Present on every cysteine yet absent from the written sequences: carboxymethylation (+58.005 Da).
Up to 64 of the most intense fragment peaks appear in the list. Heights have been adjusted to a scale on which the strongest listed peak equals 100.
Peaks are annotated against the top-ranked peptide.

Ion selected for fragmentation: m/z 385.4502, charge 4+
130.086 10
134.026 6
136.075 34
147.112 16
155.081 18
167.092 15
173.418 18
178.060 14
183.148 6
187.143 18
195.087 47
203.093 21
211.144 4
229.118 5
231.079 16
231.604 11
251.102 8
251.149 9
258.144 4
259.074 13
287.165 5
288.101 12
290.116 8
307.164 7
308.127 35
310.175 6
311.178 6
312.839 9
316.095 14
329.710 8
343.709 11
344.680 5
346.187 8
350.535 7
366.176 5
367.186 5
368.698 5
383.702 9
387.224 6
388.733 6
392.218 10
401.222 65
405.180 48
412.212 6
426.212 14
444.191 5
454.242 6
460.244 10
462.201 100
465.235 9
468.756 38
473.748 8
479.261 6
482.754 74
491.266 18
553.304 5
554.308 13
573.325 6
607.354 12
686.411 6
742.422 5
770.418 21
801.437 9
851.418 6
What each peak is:
  147.11 y1 +K
  308.13 y2 +C
  405.18 y3 +P
  203.09 y3^2
  462.20 y4 +G
  231.60 y4^2
  195.09 b2 +GH
  573.33 b5 +KLH
  287.17 b5^2
  686.41 b6 +L
  343.71 b6^2
  801.44 b7 +D
  401.22 b7^2
  482.75 b8^2 +Y
  130.09 y1-17
  290.12 y2-18
  444.19 y4-18
  392.22 b7-18^2
  473.75 b8-18^2
  167.09 a2
  155.08 int. GP
  229.12 int. LD
  231.08 int. PC-28
  251.15 int. LH
  259.07 int. PC
  316.10 int. GPC
  366.18 int. HLD
  479.26 int. LHLD
  136.08 Imm-Y
Assignment: GHKLHLDYIGPCK (99%)
Mass error: +0.4 ppm; Share of listed intensity explained: 65%; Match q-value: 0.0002; Residues whose order the peaks leave open: G1-H2, K3-H5

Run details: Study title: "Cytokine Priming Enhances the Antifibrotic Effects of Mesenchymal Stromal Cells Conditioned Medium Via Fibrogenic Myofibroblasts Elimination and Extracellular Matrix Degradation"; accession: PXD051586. The sample was prepared from Homo sapiens. Proteolysis was carried out with trypsin. The experiment used Orbitrap Fusion as its mass spectrometer.